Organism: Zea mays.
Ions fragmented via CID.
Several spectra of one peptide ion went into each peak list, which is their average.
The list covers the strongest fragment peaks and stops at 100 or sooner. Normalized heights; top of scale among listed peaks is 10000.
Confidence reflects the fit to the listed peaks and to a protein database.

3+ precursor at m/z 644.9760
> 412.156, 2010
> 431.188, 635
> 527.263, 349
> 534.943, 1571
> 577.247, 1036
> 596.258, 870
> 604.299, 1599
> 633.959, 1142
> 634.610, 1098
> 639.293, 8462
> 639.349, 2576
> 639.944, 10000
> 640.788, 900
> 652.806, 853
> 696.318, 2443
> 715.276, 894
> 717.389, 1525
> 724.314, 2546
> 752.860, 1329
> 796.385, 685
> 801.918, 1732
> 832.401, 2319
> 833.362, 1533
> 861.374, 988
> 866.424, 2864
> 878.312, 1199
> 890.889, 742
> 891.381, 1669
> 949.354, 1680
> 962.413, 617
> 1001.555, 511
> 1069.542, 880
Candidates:
#1 QYHLSIASATHFNC[Carbamidomethyl]QR - 99%
Order not fixed by the main ion series: Q1-H3, A7-A9, N13-R16
Peak labels: b3-NH3 = 412.156, y6++ = 431.188, y4 = 577.247, y10++ = 596.258, parent-NH3+++ = 639.293, y11++ = 652.806, y12++ = 696.318, y5 = 724.314, y13++ = 752.860, b7-NH3 = 796.385, y6 = 861.374, y7 = 962.413